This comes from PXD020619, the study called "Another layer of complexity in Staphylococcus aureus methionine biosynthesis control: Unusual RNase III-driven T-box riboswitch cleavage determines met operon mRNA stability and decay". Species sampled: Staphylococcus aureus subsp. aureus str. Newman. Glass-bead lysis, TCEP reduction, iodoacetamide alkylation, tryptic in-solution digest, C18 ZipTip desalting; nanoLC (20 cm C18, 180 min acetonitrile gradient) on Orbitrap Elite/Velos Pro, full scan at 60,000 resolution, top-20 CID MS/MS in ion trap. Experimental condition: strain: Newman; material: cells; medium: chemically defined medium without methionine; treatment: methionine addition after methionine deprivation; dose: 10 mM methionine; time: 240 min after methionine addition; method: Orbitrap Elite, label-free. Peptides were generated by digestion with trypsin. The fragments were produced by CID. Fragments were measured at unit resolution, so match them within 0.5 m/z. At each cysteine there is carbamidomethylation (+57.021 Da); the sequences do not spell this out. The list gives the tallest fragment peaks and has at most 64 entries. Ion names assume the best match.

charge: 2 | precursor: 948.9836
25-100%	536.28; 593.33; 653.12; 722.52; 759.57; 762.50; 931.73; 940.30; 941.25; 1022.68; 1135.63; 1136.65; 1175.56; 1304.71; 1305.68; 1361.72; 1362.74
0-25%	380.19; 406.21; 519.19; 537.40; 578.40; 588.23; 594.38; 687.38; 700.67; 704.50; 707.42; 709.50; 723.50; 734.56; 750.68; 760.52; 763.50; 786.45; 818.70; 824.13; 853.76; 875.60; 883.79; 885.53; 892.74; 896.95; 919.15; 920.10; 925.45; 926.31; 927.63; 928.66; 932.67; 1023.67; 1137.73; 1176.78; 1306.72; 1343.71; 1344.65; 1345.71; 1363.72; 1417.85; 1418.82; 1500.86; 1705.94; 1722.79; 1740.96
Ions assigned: 593.33 y5, 722.52 y6, 1022.68 y9, 1135.63 y10, 1361.72 y12, 759.57 y13++, 824.13 y14++, 892.74 y15++, 380.19 b3, 536.28 b4, 762.50 b6, 875.60 b7, 1175.56 b10, 1304.71 b11, 653.12 b11++, 1417.85 b12, 709.50 b12++, 818.70 b14++, 1722.79 b15, 704.50 y6-H2O, 1343.71 y12-H2O, 1500.86 y13-NH3, 519.19 b4-NH3, 1705.94 b15-NH3, 734.56 a6, 940.30 prec-H2O++, 537.40 b4 13C, 594.38 y5 13C, 723.50 y6 13C, 763.50 b6 13C, 1023.67 y9 13C, 1136.65 y10 13C, 1305.68 b11 13C, 1344.65 y12-H2O 13C, 1362.74 y12 13C, 1418.82 b12 13C
Plausible peptides:
* IHERPELGNEEIFASR 0.99
PTMs: none | Monoisotopic mass: 1895.9490 Da | Precursor mass error: +1.9 ppm | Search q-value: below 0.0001 | From protein: Peptidase M20 domain-containing protein 2 (NWMN_2037, A0A0H3KI11) | Organism: Staphylococcus aureus | Measured neutral mass: 1895.953 Da | Stretches of unproven order: P5-E6, G8-E10, F13-A14